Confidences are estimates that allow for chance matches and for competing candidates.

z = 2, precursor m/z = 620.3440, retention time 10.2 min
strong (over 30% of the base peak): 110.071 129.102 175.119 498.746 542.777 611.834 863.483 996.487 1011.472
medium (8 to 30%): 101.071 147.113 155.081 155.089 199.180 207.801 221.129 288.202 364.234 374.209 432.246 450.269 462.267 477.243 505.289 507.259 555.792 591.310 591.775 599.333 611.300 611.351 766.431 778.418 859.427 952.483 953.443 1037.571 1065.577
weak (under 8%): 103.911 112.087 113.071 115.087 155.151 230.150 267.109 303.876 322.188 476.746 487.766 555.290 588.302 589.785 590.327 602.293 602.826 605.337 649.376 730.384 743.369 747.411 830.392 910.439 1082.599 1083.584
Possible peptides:
1. LIHERESSIR - 0.99
Modified residues: none
Molecular formula: C52H90N18O17
Monoisotopic mass: 1238.6731 Da
Precursor error: +0.3 ppm
Explained intensity: 45%
Cleavages seen: 7 of 9
Protein: Syntaxin-7 (STX7, O15400)
Location: 167-176
Species: Homo sapiens
Neutral mass: 1238.673 Da
Order taken from the database: none
Explained peaks: 110.071 imm H, 112.087 imm R-17, 175.119 y1, 199.180 a2, 267.109 internal-HE, 288.202 y2, 364.234 b3, 374.209 y6(2+), 462.267 y4, 476.746 b8(2+), 498.746 y8-17(2+), 507.259 y8(2+), 555.290 y9-17(2+), 591.310 y5, 611.834 precursor-17(2+), 649.376 b5, 730.384 y6-17, 747.411 y6, 778.418 b6, 859.427 y7-17, 952.483 b8, 996.487 y8-17, 1037.571 a9, 1065.577 b9

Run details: Material from Homo sapiens was analysed. Sample conditions: material: right atrium biopsy; clinical group: mitral valve regurgitation; fraction: 2. Digestion enzyme: trypsin. Fragment spectra were generated by HCD and measured on Q Exactive.